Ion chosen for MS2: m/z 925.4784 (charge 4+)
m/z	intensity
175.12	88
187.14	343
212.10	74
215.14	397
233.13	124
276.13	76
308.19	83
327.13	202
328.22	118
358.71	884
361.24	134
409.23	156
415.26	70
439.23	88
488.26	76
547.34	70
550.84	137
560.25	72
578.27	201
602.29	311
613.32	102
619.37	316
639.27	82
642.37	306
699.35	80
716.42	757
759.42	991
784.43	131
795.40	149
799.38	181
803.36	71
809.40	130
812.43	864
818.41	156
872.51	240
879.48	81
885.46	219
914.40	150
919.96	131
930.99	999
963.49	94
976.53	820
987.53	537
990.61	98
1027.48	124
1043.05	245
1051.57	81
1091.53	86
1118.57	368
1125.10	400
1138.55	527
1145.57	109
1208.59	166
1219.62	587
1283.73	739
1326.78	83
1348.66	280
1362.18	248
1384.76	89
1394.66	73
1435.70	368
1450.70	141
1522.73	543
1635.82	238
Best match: YPNLNPIPNDPSQFQIPQNHTPPIPYPPIPHR - 0.98
Share of listed intensity explained: 60%
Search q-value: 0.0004
Measured neutral mass: 3697.884 Da
Residues whose order the peaks leave open: Y1-L4, P8-D10, P11-Q13, P17-H20, P22-I24, P28-I29, P30-H31
Explained peaks:
175.12 → y1
409.23 → y3
619.37 → y5
716.42 → y6
358.71 → y6²⁺
879.48 → y7
976.53 → y8
1283.73 → y11
642.37 → y11²⁺
1384.76 → y12
930.99 → y16²⁺
987.53 → y17²⁺
1051.57 → y18²⁺
1125.10 → y19²⁺
488.26 → b4
602.29 → b5
699.35 → b6
812.43 → b7
1138.55 → b10
1450.70 → b13
1208.59 → b21²⁺
1362.18 → b24²⁺
1043.05 → y18-NH3²⁺
795.40 → b7-NH3
233.13 → a2
784.43 → a7
212.10 → int PN
276.13 → int QF
308.19 → int PIP
327.13 → int PND
439.23 → int PNLN
578.27 → int PQNHT
639.27 → int PNDPSQ

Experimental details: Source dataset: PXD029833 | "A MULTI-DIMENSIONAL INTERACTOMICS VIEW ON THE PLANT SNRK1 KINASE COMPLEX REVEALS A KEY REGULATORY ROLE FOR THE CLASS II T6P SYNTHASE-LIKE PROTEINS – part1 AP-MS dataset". Organism(s): Arabidopsis thaliana. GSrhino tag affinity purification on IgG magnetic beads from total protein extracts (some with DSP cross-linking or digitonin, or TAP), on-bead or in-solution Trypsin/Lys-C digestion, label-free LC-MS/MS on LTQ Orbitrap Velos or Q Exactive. Proteins were proteolysed with trypsin.